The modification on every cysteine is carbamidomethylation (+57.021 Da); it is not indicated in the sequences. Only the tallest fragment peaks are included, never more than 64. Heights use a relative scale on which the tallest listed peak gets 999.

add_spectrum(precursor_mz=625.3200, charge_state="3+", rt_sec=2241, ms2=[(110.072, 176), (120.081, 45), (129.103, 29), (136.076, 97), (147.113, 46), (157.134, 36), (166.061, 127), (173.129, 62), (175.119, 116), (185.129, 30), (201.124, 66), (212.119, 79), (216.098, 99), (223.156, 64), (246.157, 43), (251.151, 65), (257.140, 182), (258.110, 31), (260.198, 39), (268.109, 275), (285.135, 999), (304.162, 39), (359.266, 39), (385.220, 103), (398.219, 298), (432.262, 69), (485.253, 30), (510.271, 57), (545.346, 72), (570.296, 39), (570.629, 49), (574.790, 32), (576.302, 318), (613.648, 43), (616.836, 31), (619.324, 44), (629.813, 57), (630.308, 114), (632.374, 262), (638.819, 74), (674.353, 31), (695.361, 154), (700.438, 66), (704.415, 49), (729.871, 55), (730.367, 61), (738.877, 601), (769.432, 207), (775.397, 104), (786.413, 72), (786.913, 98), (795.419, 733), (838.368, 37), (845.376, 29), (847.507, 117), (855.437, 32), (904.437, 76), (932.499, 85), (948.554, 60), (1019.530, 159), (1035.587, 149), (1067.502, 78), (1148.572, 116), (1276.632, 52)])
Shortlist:
#1 FHISLQESYHSLKER (90%)
Mods: none | Chemical formula: C84H128N24O25 | Matched intensity: 77% | Protein match: Testis-specific protein TEX28 (TEX28, O15482) | Location: 215-229 | Neutral mass: 1872.938 Da
Fragment ions: {"110.072": "imm(H)", "120.081": "imm(F)", "136.076": "imm(Y)", "173.129": "internal IS-CO", "175.119": "y1", "201.124": "internal IS", "223.156": "internal HI-CO", "251.151": "internal HI", "257.140": "a2", "258.110": "internal QE", "285.135": "b2", "304.162": "y2", "385.220": "y6 2+", "398.219": "b3", "432.262": "y3", "485.253": "b4", "510.271": "y8 2+", "545.346": "y4", "574.790": "y9 2+", "576.302": "y14 3+", "619.324": "prec-H2O 3+", "629.813": "y10-H2O 2+", "630.308": "y10-NH3 2+", "632.374": "y5", "638.819": "y10 2+", "695.361": "y11 2+", "729.871": "y12-H2O 2+", "730.367": "y12-NH3 2+", "738.877": "y12 2+", "769.432": "y6", "786.413": "y13-H2O 2+", "786.913": "y13-NH3 2+", "795.419": "y13 2+", "855.437": "b7", "932.499": "y7", "1019.530": "y8", "1148.572": "y9", "1276.632": "y10"}

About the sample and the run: The sample was obtained from Homo sapiens. Proteolysis: trypsin. Tandem mass spectra were obtained by HCD.